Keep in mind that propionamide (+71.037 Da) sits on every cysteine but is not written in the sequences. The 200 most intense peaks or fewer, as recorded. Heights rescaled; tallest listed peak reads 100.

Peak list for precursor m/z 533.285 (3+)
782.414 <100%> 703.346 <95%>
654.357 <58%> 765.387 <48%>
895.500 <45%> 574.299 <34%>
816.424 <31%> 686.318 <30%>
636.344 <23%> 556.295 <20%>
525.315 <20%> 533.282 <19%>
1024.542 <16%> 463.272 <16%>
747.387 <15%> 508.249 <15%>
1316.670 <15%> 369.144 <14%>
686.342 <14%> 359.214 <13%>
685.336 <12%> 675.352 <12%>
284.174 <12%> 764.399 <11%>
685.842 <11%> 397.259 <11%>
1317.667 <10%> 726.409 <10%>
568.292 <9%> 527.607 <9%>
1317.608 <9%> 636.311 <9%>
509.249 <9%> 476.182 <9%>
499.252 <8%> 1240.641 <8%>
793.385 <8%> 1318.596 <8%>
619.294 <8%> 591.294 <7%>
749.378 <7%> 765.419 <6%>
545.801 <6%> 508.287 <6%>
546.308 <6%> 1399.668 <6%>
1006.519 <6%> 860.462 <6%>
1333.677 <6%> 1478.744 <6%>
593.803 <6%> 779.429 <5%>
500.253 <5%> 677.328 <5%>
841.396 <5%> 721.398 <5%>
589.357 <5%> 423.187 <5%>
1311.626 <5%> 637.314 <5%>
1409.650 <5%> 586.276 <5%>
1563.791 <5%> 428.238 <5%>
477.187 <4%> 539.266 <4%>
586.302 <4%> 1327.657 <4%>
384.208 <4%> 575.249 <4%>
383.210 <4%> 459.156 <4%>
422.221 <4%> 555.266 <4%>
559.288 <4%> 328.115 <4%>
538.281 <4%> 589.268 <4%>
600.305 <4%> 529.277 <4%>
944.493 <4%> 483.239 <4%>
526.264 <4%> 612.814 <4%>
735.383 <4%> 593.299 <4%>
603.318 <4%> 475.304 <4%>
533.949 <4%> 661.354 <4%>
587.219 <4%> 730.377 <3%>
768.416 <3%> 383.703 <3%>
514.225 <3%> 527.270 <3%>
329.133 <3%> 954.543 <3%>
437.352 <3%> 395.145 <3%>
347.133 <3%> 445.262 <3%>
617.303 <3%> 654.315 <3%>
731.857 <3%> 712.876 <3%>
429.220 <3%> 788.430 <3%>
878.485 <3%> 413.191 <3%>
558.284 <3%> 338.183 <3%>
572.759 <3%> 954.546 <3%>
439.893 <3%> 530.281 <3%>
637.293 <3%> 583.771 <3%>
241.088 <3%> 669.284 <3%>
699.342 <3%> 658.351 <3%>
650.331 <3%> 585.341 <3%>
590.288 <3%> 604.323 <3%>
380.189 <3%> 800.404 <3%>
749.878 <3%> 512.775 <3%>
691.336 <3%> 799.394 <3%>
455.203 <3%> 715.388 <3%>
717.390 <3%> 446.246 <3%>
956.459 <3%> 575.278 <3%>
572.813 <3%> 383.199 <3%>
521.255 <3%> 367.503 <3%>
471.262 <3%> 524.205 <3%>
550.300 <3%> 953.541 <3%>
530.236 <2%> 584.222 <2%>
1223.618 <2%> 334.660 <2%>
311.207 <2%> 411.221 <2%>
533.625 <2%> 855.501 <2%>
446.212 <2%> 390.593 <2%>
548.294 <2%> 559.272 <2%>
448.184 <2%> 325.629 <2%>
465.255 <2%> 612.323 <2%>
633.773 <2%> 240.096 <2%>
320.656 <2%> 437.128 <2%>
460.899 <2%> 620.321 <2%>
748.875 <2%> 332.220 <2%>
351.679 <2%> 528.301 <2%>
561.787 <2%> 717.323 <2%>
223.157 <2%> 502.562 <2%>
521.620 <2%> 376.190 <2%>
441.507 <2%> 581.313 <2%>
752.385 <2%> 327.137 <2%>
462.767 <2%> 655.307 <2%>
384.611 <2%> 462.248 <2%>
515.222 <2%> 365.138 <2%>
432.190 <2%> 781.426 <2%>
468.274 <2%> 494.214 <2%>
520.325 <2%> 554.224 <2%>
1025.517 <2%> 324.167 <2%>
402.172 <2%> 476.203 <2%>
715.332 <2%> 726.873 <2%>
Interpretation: KVMSQEIQEQLHK - almost certain
Modifications: none; Chemical formula: C68H116N20O22S; Theoretical neutral mass: 1596.8294 Da; Explained intensity: 55%; Backbone bonds with an ion: 10 of 12; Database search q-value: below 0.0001; Protein match: Cytoplasmic dynein 1 heavy chain 1 (DYNC1H1, Q14204); Residues: 3254-3266; Measured neutral mass: 1596.833 Da
Assigned peaks:
284.174 y2 +HK
397.259 y3 +L
525.315 y4 +Q
654.357 y5 +E
782.414 y6 +Q
895.500 y7 +I
1024.542 y8 +E
512.775 y8²⁺
620.321 y10²⁺ +SQ
735.383 y12²⁺ +VM
359.214 b3 +KVM
446.246 b4 +S
574.299 b5 +Q
703.346 b6 +E
816.424 b7 +I
944.493 b8 +Q
508.287 y4-NH3
636.344 y5-H2O
764.399 y6-H2O
765.387 y6-NH3
383.199 y6-NH3²⁺
878.485 y7-NH3
1006.519 y8-H2O
568.292 y9-NH3²⁺
677.328 y11-NH3²⁺
726.873 y12-NH3²⁺
428.238 b4-H2O
429.220 b4-NH3
556.295 b5-H2O
685.336 b6-H2O
686.318 b6-NH3
799.394 b7-NH3
546.308 a5
675.352 a6
788.430 a7
527.607 prec-NH3³⁺
533.282 prec³⁺
476.182 MSQE internal
499.252 QEIQ internal
508.249 EQLH internal
477.187 MSQE internal isotope
500.253 QEIQ internal isotope
509.249 EQLH internal isotope
800.404 b7-NH3 isotope

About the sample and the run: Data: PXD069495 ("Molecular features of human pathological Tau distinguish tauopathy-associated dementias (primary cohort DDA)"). The biological material was derived from Homo sapiens. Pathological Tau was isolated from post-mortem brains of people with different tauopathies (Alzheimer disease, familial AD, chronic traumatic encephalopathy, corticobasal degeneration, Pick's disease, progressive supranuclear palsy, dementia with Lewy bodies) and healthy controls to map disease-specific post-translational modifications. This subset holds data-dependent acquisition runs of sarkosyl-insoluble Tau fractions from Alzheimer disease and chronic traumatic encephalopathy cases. The sample: material: cerebral cortex; clinical group: chronic traumatic encephalopathy; extract: sarkosyl-insoluble fraction. Digestion protease: trypsin. What were the spectra measured on? timsTOF Pro.